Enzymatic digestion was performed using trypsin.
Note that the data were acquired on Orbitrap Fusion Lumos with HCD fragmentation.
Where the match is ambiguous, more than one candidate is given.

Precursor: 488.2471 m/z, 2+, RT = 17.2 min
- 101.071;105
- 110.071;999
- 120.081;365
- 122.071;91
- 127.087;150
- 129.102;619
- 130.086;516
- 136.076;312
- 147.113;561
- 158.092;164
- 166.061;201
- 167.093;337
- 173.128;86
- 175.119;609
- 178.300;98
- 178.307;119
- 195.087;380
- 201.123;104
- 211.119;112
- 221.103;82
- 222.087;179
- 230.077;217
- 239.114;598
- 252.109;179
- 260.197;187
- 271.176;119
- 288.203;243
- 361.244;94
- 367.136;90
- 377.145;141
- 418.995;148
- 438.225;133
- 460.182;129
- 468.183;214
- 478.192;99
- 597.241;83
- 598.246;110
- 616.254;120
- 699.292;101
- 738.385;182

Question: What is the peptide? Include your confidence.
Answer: THNDFTLK
Conf.: 0.99
Competing matches: none found

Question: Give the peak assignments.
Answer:
110.071	imm. H
120.081	imm. F
129.102	y1-H2O
130.086	y1-NH3
147.113	y1
211.119	a2
221.103	b2-H2O
230.077	internal ND
239.114	b2
252.109	internal HN
260.197	y2
361.244	y3
367.136	internal HND
377.145	internal NDF
468.183	b4
478.192	internal NDFT
597.241	b5-H2O

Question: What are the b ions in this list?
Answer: b2 and b4.

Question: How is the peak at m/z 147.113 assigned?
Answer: That's y1 at m/z 147.113, in other words the last residue (K), charge 1+.

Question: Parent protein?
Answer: Hemocyanin subunit 1 (A0A0U1ZVT9), residues 479 to 486.

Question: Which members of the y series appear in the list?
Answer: y1, y2 and y3.